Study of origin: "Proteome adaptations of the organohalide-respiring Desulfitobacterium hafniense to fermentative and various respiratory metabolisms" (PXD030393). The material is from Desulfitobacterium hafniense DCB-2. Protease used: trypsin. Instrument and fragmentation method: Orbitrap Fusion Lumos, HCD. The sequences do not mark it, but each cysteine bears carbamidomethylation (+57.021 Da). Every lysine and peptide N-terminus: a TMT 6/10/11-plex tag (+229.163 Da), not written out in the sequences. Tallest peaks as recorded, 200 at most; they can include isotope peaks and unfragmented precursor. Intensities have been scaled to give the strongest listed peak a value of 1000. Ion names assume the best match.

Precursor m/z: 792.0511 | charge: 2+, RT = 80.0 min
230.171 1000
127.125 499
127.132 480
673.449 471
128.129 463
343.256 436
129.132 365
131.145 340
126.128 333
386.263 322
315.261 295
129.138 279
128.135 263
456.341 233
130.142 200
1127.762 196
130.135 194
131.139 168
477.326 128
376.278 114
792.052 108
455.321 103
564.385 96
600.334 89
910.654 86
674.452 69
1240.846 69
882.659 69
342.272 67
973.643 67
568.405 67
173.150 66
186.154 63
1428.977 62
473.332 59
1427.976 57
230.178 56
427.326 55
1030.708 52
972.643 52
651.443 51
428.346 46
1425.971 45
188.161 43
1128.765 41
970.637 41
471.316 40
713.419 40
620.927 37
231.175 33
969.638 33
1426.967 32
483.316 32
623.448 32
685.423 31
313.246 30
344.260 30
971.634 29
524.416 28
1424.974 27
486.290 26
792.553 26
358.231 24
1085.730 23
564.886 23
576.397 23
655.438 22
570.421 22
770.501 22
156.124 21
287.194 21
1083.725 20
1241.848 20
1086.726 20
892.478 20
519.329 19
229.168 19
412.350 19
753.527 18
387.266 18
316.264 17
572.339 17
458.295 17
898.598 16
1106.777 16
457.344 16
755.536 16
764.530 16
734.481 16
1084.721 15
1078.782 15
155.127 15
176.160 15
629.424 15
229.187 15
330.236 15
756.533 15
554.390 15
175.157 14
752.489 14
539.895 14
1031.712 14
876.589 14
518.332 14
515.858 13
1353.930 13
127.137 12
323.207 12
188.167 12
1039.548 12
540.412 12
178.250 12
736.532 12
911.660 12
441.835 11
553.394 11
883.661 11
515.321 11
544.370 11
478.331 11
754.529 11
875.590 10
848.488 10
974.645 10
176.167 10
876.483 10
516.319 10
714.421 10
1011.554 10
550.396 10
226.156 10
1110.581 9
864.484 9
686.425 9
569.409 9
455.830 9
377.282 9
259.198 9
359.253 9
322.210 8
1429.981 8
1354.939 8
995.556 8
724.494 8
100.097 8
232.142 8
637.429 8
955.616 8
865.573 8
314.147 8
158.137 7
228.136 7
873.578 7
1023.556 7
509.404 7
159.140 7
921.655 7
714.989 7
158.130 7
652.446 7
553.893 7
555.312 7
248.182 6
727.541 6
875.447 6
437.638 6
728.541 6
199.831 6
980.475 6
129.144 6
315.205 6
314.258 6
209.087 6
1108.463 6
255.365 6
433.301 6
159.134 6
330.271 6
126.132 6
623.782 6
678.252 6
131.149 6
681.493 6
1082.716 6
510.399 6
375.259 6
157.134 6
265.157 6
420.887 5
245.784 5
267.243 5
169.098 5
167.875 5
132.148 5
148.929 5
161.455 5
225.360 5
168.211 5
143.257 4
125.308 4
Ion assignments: 376.278 y1 +K | 477.326 y2 +T | 576.397 y3 +V | 673.449 y4 +P | 1030.708 y5 +K | 515.858 y5^2 | 1127.762 y6 +P | 564.385 y6^2 | 1240.846 y7 +L | 620.927 y7^2 | 343.256 b1 +I | 456.341 b2 +L | 553.394 b3 +P | 910.654 b4 +K | 455.830 b4^2 | 1106.777 b6 +PV | 359.253 y1-17 | 655.438 y4-18 | 315.261 a1 | 428.346 a2 | 882.659 a4 | 1078.782 a6 | 792.052 precursor^2 | 427.326 internal PK-28 | 455.321 internal PK | 554.390 internal KPV | 568.405 internal LPK | 651.443 internal PKPV | 752.489 internal PKPVT | 230.171 intact tag | 126.128 reporter | 126.132 reporter | 127.125 reporter | 127.132 reporter | 127.137 reporter | 128.129 reporter | 128.135 reporter | 129.132 reporter | 129.138 reporter | 129.144 reporter | 130.135 reporter | 130.142 reporter | 131.139 reporter | 131.145 reporter | 131.149 reporter | 132.148 reporter+i | 231.175 intact tag+i | 316.264 a1+i | 344.260 b1+i | 377.282 y1+i | 457.344 b2+i | 478.331 y2+i | 564.886 y6^2+i | 569.409 internal LPK+i | 652.446 internal PKPV+i | 674.452 y4+i | 792.553 precursor^2+i | 883.661 a4+i | 911.660 b4+i | 1031.712 y5+i | 1128.765 y6+i | 1241.848 y7+i
Likeliest peptide: ILPKPVTK
Certainty: very high
Also possible: none found
Modifications: only the fixed ones
Elemental formula: C67[13C]12H138N13[15N]3O16
Error: +5.4 ppm
Explained intensity: 75%
Cleavages seen: 7 of 7
Taxon: Desulfitobacterium hafniense
Precursor neutral mass: 1582.088 Da